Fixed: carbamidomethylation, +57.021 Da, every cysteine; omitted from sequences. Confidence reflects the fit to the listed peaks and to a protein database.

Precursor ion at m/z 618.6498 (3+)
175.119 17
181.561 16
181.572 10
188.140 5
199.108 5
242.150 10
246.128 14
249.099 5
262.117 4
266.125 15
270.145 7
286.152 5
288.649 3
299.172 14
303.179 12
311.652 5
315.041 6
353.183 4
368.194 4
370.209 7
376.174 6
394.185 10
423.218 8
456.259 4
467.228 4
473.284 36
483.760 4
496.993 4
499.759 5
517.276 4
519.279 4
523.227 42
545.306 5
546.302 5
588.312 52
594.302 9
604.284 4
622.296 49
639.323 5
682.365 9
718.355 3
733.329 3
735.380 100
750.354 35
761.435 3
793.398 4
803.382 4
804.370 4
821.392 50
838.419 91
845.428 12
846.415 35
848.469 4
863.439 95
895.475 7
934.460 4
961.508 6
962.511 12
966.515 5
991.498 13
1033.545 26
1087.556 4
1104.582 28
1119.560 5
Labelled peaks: 175.119: y1 | 303.179: y2 | 473.284: y3 | 588.312: y4 | 735.380: y5 | 368.194: y5^2 | 863.439: y6 | 1033.545: y7 | 517.276: y7^2 | 1104.582: y8 | 266.125: b2 | 394.185: b3 | 523.227: b4 | 262.117: b4^2 | 622.296: b5 | 311.652: b5^2 | 750.354: b6 | 821.392: b7 | 991.498: b8 | 1119.560: b9 | 286.152: y2-NH3 | 456.259: y3-NH3 | 718.355: y5-NH3 | 845.428: y6-H2O | 846.415: y6-NH3 | 423.218: y6-H2O^2 | 1087.556: y8-NH3 | 249.099: b2-NH3 | 376.174: b3-H2O | 604.284: b5-H2O | 733.329: b6-NH3 | 803.382: b7-H2O | 804.370: b7-NH3 | 594.302: a5 | 793.398: a7 | 242.150: internal AK(+42.01) | 299.172: internal K(+42.01)Q | 370.209: internal QAK(+42.01)
Sequence: HQQEVQAK(+42.01)QFDK(+42.01)QR
Conf.: high, 90%
Modified residues: acetylation on K8 and acetylation on K12
Monoisotopic mass: 1852.9180 Da
Error: +5.2 ppm
Cleavages seen: 12 of 13
Protein match: Putative glycosyltransferase HOC1 (HOC1, P47124)
Position in protein: 82-95
Species: Saccharomyces cerevisiae
Neutral mass: 1852.928 Da
Order not fixed by the main ion series: H1-Q2

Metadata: Origin (species): Saccharomyces cerevisiae. Sample details: material: cells; medium: medium lacking leucine and uracil. For digestion, trypsin was used. Peptides were fragmented with HCD and the spectra were recorded on Orbitrap Eclipse.